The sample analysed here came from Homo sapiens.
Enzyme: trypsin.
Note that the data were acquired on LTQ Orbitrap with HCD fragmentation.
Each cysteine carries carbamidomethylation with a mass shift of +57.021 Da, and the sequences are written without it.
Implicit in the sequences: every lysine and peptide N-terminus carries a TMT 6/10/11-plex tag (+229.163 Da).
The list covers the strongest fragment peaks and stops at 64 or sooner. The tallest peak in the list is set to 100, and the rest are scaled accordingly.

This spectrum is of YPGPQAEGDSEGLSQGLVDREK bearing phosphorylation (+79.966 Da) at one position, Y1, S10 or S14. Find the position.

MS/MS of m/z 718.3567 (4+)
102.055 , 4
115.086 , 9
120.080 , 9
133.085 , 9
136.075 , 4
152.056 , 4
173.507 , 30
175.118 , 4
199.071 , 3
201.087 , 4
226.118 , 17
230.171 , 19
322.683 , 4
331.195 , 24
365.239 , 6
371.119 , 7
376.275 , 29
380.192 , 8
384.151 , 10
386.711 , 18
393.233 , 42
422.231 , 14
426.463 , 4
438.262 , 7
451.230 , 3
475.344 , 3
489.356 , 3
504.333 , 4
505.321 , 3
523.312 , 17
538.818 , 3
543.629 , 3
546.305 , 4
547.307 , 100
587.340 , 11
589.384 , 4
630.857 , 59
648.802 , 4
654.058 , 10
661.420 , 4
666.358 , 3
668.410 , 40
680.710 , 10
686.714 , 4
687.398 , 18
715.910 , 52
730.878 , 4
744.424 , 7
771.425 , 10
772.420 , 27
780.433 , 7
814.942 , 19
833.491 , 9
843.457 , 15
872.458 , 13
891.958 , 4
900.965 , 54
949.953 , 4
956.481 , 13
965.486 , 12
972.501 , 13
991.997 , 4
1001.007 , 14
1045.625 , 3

The observation of y9++ at 630.857, y10++ at 687.398 and y11++ at 715.910 is consistent with S10 and inconsistent with S14. S10 accounts for b1+ at 393.233, b3+ at 547.307 and b5+ at 772.420, which Y1 cannot do. Assigned site S10: YPGPQAEGDS[+79.9663]EGLSQGLVDREK.

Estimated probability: 0.99
Peak annotations:
547.307	b3+
630.857	y9++
900.965	y15-H3PO4++
715.910	y11++
393.233	b1+
376.275	y1+
772.420	b5+
814.942	y13-H3PO4++
230.171	tag ion
687.398	y10++
226.118	internal PQ
523.312	y7++
843.457	b6+
1001.007	y17-H3PO4++
972.501	b7+
872.458	y14-H3PO4++
965.486	y16-H3PO4++
587.340	y8++
771.425	y12-H2O++
380.192	internal PGPQ
780.433	y12++
438.262	y5++
744.424	a5+
365.239	a1+
661.420	y3+
136.075	imm(Y)
201.087	internal AE
949.953	y15++
102.055	imm(E)
1045.625	y7+
505.321	y2+
451.230	internal PGPQA